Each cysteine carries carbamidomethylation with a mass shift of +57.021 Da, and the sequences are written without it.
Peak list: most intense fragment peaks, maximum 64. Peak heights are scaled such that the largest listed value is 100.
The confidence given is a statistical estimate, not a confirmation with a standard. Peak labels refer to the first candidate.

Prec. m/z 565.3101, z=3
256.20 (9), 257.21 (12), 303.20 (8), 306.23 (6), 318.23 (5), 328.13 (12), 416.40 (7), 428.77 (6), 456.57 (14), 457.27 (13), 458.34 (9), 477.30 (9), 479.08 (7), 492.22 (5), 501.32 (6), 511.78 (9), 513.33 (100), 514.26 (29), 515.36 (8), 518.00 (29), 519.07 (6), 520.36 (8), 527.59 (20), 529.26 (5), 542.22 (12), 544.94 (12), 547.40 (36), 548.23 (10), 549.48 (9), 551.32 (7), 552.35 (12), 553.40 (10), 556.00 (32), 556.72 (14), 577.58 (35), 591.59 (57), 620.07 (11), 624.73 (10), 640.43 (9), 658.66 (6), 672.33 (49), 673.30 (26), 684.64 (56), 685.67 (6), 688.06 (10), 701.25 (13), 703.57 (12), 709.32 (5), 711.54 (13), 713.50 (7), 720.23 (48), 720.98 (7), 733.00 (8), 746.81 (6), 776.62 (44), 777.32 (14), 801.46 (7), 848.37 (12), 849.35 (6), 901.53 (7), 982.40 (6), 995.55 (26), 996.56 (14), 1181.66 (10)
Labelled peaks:
  256.20 b3
  257.21 y5++
  303.20 y3
  416.40 y4
  492.22 y8++
  513.33 y5
  514.26 y5 isotope
  527.59 b6 or y9++
  591.59 b11++
  620.07 y11++
  640.43 b7
  684.64 y12++
  711.54 b8
  720.23 y13++
  776.62 y14++
  848.37 b9
  849.35 b9 isotope
  995.55 b10
  996.56 b10 isotope
  1181.66 b11
Likeliest peptide: AALAEALAHFWPLAGR - 99%
Monoisotopic mass: 1692.9100 Da | Error: -0.9 ppm | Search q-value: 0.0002 | Neutral mass: 1692.908 Da

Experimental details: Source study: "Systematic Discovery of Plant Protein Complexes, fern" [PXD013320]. organism=Ceratopteris richardii. Experimental condition: run type: fraction series; material: frond extract; extract: native extract, size exclusion chromatography. The protease used was trypsin. Mass spectrometer used: Orbitrap Fusion. Fragment masses are of low resolution, good to about 0.5 m/z.